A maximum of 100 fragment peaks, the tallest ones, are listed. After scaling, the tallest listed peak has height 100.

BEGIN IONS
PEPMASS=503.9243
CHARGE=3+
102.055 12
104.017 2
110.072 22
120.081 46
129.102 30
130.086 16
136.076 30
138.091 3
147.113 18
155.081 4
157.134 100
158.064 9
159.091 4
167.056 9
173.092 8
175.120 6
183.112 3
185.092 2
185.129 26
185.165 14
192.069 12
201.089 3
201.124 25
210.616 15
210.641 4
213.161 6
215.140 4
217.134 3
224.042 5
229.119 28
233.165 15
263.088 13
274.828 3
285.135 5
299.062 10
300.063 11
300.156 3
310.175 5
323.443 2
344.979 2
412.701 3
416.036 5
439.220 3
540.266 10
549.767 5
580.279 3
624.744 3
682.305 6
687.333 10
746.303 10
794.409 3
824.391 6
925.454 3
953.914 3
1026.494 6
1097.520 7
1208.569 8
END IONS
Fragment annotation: none made
Sequence: unidentified
Precursor neutral mass: 1508.751 Da

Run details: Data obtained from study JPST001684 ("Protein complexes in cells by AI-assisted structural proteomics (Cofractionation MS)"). The sample was prepared from Bacillus subtilis subsp. subtilis str. 168. Sample conditions: strain: 168. Digested with trypsin. Data were collected on Q Exactive.